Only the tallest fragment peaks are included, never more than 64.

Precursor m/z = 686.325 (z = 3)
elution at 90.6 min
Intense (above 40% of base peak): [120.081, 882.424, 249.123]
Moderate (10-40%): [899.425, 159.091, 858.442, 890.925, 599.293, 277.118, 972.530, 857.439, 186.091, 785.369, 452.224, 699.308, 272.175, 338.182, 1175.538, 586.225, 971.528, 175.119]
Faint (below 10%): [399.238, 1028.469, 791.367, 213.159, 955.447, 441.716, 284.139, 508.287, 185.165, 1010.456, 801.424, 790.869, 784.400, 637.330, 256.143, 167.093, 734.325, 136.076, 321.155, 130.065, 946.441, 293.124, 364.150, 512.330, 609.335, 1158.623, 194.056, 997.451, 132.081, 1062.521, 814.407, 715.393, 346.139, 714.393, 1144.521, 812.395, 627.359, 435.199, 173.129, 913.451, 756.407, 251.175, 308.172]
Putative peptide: FESIIH[Carbamidomethyl]EFDPWFNYR (prob. 85%) or another sequence or form (prob. 15%)
Chemical formula: C99H129N23O26
Monoisotopic mass: 2055.9479 Da
Explained intensity: 66%
Bonds covered: 14 of 14
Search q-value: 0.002
Protein: Dolichyl-diphosphooligosaccharide--protein glycosyltransferase subunit STT3 (STT3, P39007)
Residues: 39-53
Protein's organism: Saccharomyces cerevisiae
Order not shown by the fragments: none
Matched peaks: 120.081 -> imm(F) | 136.076 -> imm(Y) | 159.091 -> imm(W) | 175.119 -> y1 | 249.123 -> a2 | 256.143 -> int. PW-28 | 277.118 -> b2 | 284.139 -> int. PW | 308.172 -> int. IH[Carbamidomethyl] | 321.155 -> y2-17 | 338.182 -> y2 | 346.139 -> b3-18 | 364.150 -> b3 | 435.199 -> y3-17 | 441.716 -> y6^2+ | 452.224 -> y3 | 508.287 -> int. SIIH[Carbamidomethyl] | 586.225 -> int. H[Carbamidomethyl]EFD | 599.293 -> y4 | 734.325 -> y10^2+ | 756.407 -> a6 | 784.400 -> b6 | 785.369 -> y5 | 790.869 -> y11^2+ | 791.367 -> y11^2+ isotope | 882.424 -> y6 | 890.925 -> y13^2+ | 946.441 -> y14-18^2+ | 955.447 -> y14^2+ | 997.451 -> y7 | 1144.521 -> y8 | 1175.538 -> b9

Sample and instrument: Origin (species): Saccharomyces cerevisiae. Sample conditions: strain: BY4742 derivative; material: purified oligosaccharyltransferase complex; genotype: OST3 complex only (ost6 deletion, OST3 overexpression, OST4-1D4 tag); extract: tryptic peptides, EndoH deglycosylated. Digested with trypsin. Fragment spectra were generated by HCD and measured on Q Exactive.